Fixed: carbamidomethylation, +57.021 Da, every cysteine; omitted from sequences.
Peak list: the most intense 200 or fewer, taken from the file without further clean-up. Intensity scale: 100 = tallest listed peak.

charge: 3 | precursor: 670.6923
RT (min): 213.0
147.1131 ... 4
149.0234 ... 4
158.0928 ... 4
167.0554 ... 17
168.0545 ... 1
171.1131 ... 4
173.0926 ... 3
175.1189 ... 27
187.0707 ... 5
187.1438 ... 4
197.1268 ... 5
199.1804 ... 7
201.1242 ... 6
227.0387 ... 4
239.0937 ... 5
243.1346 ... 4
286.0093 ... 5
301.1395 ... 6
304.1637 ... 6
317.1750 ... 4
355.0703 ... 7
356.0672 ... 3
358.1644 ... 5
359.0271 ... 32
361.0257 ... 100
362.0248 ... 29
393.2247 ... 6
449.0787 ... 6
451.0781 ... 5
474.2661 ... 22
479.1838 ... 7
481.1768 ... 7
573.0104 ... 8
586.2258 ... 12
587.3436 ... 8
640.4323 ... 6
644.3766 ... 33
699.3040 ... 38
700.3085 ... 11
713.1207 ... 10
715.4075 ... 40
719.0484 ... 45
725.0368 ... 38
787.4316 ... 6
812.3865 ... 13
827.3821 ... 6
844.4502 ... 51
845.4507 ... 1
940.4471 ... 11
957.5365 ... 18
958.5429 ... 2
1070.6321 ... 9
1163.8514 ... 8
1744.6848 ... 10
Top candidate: GHFDELIQLLEAGLGLER 0.99
Formula: C90H144N24O28; Error: -1.6 ppm; Explained intensity: 42%; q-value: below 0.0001; Protein match: Clathrin heavy chain (A0A3Q0KQD5); Location: 1295-1312; Taxon: Schistosoma mansoni; Observed mass: 2009.055 Da; Residues the ladder does not order: G1-E5, G15-L16
Peak annotations: 158.0928 y1-NH3; 171.1131 GL internal; 175.1189 y1; 243.1346 EL internal; 304.1637 y2; 474.2661 y4; 586.2258 b5; 587.3436 y5; 644.3766 y6; 699.3040 b6; 700.3085 b6 M+1; 715.4075 y7; 812.3865 b7; 844.4502 y8; 845.4507 y8 M+1; 940.4471 b8; 957.5365 y9; 958.5429 y9 M+1; 1070.6321 y10

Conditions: In terms of species, the sample is from Schistosoma mansoni. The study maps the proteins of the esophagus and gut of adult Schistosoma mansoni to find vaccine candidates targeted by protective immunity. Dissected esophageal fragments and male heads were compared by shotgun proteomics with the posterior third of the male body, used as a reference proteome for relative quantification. Experimental condition: material: male head; time: adult, 45 days after mouse infection; sex: male. Protein digestion was performed with trypsin.